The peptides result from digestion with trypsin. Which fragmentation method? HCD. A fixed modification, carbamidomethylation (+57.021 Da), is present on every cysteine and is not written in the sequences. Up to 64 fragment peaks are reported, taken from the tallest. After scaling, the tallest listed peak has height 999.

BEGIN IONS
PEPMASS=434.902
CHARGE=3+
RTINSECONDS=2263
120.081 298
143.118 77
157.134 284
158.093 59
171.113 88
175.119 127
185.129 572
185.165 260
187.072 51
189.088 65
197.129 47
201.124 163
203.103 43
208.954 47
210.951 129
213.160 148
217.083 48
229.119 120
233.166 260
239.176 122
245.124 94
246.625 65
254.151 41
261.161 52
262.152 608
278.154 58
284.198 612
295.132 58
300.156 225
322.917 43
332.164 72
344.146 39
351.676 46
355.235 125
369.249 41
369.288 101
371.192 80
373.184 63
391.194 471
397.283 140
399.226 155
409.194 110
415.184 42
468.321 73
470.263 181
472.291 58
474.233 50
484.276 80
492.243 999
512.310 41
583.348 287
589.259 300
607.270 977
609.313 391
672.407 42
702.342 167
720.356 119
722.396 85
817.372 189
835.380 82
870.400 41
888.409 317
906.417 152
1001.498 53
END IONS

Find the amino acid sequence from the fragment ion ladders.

In neutral form, the 3+ precursor at m/z 434.902 has a mass of 1301.684 Da.

y-ion series, C-terminus onward, starting at 19.018 (water plus a proton):
y1 175.119: +156.101 = R
y2 262.152: +87.033 = S
y3 391.194: +129.042 = E
y4 492.243: +101.049 = T
y5 607.270: +115.027 = D
y6 720.356: +113.086 = L/I
y7 835.380: +115.024 = D
y8 906.417: +71.037 = A
Going from the last y ion to the whole peptide (MH+): 396.27 = a stretch that the mass alone does not identify

b ladder (N-terminus first), start = proton (1.007):
b2 185.129: +184.122 = possibly A + L/I (order not shown)
b3 284.198: +99.069 = V
b4 397.283: +113.085 = L/I
b5 468.321: +71.038 = A
b6 583.348: +115.027 = D

Putting the steps together: [gap 184.122]VLADLDTESR. This is not a full sequence. Each L may be isoleucine.

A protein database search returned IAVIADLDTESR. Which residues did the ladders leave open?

184.122: IA, 184.121 by calculation
Calculated mass 1301.683 Da; observed 1301.684 Da.

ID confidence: 0.99
Matched peaks: y4 (492.243), y5 (607.270), b3 (284.198), y2 (262.152), b2 (185.129), y3 (391.194), y8-H2O (888.409), y5-H2O (589.259), b6 (583.348), a2 (157.134), internal-VI-CO (185.165), internal-IAD (300.156), y7-H2O (817.372), y6-H2O (702.342), internal-DL-CO (201.124), internal-VIAD (399.226), y8 (906.417), internal-VI (213.160), b4 (397.283), y1 (175.119), internal-AVIA (355.235), internal-DL (229.119), y6 (720.356), y7-H2O++ (409.194), a4 (369.288), y2-NH3 (245.124), internal-AV (171.113), y7 (835.380), internal-AV-CO (143.118), b5 (468.321), y4++ (246.625), internal-DT-CO (189.088), y3-H2O (373.184), y1-NH3 (158.093), y5-H2O++ (295.132), y9-H2O (1001.498), internal-AD (187.072), y4-H2O (474.233), internal-DT (217.083), y6-H2O++ (351.676), internal-ADLD (415.184), internal-DLD (344.146)